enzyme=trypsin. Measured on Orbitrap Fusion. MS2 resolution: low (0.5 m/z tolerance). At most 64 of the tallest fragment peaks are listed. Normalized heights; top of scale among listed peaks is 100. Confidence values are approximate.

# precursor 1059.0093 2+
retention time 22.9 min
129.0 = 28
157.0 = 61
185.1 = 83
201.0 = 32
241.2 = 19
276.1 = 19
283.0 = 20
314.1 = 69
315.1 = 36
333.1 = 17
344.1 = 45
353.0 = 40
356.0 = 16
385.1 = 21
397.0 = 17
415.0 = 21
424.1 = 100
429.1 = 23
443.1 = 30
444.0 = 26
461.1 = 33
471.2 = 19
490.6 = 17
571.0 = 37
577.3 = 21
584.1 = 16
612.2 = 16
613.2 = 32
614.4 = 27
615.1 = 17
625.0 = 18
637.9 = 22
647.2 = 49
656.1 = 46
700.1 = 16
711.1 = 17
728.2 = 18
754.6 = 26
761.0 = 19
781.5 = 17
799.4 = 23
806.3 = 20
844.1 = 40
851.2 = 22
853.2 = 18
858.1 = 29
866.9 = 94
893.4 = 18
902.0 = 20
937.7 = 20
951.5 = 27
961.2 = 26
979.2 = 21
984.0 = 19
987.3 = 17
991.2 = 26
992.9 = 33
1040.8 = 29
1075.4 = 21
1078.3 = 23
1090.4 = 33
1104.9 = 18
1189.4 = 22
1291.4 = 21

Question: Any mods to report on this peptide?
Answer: No, nothing to report.

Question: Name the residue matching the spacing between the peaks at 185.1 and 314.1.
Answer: Peak-to-peak difference 129.0; matches glutamate (E), residue mass 129.0.

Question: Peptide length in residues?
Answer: The peptide is 20 residues long.

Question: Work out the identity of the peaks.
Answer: 333.1 [y3], 461.1 [y4], 647.2 [y6], 961.2 [y9], 1090.4 [y10], 1189.4 [y11], 866.9 [y16²⁺], 185.1 [b2], 314.1 [b3], 385.1 [b4], 613.2 [b6], 728.2 [b7], 129.0 [y1-H2O], 443.1 [y4-H2O], 157.0 [a2], 799.4 [a8]

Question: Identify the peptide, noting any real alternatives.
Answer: AIEAPMDVTVEQDASVQEGK
Chance of being right: 0.99

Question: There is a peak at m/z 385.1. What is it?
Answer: m/z: 385.1 | Ion: b4 | Description: the first 4 residues (AIEA), charge 1+

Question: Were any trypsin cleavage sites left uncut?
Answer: No missed cleavages.

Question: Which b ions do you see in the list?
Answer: b2, b3, b4, b6 and b7.